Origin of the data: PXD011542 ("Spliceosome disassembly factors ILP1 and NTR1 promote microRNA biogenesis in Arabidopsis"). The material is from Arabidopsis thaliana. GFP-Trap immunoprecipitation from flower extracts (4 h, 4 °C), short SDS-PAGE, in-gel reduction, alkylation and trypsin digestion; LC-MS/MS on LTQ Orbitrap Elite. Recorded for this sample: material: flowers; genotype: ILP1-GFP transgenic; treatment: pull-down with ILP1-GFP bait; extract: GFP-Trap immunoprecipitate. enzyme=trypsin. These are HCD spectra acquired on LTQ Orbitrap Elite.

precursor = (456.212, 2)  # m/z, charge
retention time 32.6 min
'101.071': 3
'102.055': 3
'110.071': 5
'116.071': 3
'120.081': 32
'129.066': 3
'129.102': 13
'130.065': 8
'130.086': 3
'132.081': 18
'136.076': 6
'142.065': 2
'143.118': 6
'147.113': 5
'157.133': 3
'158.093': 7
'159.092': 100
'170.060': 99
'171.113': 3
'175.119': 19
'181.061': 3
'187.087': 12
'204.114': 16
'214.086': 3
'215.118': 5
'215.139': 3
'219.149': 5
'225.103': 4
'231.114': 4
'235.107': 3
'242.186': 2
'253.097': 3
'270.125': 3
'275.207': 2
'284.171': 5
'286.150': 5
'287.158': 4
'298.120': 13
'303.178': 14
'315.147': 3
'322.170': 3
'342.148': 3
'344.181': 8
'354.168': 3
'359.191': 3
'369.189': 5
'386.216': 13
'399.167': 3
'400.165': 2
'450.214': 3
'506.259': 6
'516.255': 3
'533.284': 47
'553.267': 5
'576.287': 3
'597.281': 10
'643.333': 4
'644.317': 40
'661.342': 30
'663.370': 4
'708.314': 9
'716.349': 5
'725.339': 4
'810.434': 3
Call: WQFM(ox)GAR (confidence 0.99)
Modifications: oxidation on M4
Molecular formula: C41H58N12O10S
Cleavages seen: 5 of 6
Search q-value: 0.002
Fragment ions: {"y1+": 175.12, "y3+": 303.18, "y4+": 450.21, "y5+": 597.28, "y6+": 725.34, "b2+": 315.15, "y1-NH3+": 158.09, "y3-NH3+": 286.15, "y4-CH4SO+": 386.22, "y5-CH4SO+": 533.28, "y6-CH4SO+": 661.34, "y6-NH3+": 708.31, "b2-NH3+": 298.12, "imm Q": 101.07, "imm F": 120.08, "imm W": 159.09}